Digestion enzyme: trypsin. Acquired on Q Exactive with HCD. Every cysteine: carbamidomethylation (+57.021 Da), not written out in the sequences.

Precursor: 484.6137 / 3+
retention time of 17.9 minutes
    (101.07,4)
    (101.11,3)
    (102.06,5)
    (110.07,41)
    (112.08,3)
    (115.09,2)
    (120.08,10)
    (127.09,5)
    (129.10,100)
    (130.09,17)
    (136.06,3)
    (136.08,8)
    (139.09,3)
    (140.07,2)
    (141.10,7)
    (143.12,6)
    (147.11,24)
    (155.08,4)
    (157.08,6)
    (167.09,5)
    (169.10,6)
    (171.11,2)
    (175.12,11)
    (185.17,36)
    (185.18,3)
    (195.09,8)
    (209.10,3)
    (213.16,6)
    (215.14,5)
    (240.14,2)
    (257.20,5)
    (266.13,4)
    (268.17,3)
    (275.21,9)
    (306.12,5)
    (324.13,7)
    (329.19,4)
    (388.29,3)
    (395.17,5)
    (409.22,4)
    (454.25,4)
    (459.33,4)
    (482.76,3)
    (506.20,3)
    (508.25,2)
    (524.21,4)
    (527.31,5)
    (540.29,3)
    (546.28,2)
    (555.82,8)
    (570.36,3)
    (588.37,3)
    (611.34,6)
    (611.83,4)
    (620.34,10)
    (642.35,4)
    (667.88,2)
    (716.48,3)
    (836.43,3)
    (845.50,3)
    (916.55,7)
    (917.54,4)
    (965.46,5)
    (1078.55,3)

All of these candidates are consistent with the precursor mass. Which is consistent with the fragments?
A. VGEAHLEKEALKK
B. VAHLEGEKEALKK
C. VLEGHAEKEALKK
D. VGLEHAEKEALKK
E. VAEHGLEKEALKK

The answer is C. b and y ions with a match: 7 for A, 8 for B, 12 for C, 9 for D and 8 for E.

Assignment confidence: very high, 99%
Marked peaks: 101.11 [imm(K)], 102.06 [imm(E)], 110.07 [imm(H)], 129.10 [y1-H2O], 130.09 [y1-NH3], 147.11 [y1], 185.17 [a2], 213.16 [b2], 257.20 [y2-H2O], 266.13 [internal-GHA], 275.21 [y2], 306.12 [internal-EGH-H2O], 324.13 [internal-EGH], 388.29 [y3], 395.17 [internal-EGHA], 459.33 [y4], 527.31 [y9^2+], 555.82 [y10^2+], 570.36 [y5-H2O], 588.37 [y5], 611.34 [y11-H2O^2+], 611.83 [y11-NH3^2+], 620.34 [y11^2+], 667.88 [y12-H2O^2+], 716.48 [y6], 845.50 [y7], 916.55 [y8]